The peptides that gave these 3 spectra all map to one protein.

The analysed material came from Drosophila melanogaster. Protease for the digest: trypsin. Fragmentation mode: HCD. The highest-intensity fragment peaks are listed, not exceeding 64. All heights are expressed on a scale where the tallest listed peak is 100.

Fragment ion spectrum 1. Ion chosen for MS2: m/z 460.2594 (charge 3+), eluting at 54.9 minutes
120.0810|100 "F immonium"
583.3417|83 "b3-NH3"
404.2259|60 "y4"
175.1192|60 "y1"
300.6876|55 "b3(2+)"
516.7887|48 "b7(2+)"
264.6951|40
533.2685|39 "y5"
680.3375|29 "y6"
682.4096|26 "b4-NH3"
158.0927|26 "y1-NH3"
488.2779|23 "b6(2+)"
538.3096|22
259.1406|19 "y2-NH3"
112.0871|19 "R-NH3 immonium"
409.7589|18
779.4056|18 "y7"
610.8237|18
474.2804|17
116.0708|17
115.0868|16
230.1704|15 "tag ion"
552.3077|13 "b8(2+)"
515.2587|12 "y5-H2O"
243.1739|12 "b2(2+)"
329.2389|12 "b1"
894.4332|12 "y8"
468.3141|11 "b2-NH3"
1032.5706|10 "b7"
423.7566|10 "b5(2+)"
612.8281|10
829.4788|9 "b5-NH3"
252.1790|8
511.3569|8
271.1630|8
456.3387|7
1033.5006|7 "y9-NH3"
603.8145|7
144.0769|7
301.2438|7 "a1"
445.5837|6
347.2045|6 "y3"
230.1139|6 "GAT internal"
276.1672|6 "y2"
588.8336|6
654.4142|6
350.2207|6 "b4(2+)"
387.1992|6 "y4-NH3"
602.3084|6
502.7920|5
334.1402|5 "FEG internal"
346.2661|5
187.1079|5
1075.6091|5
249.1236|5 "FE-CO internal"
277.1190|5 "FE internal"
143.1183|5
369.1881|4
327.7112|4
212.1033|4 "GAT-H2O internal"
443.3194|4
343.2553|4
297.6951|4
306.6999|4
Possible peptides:
- (+229.16)-VRDVFEGATR [99%]

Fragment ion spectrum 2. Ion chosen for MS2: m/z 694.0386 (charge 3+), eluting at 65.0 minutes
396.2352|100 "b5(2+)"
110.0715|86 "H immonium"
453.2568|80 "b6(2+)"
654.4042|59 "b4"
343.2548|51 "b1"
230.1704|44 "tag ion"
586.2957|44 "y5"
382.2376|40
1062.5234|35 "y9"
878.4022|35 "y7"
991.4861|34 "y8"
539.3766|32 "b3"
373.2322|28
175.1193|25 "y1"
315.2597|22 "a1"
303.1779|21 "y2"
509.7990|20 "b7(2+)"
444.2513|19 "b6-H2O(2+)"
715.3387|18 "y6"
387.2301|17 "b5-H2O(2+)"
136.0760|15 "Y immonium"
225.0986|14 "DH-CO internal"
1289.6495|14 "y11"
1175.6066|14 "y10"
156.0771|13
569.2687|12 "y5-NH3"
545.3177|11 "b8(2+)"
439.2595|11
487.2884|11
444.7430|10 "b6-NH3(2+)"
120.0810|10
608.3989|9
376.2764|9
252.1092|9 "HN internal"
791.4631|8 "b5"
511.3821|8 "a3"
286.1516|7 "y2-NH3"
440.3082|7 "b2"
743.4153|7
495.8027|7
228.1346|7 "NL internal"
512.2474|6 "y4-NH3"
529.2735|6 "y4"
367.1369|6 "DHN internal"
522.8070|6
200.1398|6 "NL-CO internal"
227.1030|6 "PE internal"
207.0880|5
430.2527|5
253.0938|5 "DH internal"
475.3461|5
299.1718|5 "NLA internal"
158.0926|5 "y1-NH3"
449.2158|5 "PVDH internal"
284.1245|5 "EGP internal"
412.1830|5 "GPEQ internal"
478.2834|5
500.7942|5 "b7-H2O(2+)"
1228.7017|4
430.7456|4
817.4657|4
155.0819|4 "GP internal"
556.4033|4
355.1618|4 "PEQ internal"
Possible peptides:
- (+229.16)-IPVDHNLALYEGPEQR [99%]

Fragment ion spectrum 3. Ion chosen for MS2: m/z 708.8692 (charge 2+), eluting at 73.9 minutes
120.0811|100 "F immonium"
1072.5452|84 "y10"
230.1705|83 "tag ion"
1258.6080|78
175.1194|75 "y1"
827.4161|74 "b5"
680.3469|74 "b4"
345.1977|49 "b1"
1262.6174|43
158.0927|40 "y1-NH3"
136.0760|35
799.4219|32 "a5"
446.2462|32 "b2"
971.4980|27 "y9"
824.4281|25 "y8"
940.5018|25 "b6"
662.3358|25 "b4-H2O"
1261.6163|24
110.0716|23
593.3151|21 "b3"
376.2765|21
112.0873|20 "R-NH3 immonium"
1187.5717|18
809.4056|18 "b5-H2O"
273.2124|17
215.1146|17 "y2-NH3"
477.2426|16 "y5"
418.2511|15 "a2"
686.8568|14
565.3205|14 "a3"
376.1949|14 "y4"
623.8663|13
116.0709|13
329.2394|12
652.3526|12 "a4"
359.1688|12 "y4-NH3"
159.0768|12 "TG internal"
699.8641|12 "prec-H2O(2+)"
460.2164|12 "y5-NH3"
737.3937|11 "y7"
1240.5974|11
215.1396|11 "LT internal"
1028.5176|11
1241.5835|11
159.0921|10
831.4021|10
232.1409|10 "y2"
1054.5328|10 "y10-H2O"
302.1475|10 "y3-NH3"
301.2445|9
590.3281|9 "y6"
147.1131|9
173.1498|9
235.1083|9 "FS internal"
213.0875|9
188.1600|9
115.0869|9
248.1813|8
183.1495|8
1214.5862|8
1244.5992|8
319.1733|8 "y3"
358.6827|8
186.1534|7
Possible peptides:
- (+229.16)-DTFSFLTGSGR [99%]

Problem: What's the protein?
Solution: Electron transfer flavoprotein-ubiquinone oxidoreductase (Etf-QO, Q7JWF1).

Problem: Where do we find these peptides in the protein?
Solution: DTFSFLTGSGR (134-144), VRDVFEGATR (338-347), IPVDHNLALYEGPEQR (531-546).

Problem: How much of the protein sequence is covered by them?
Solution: Coverage by residue: 37 of 604 (6%).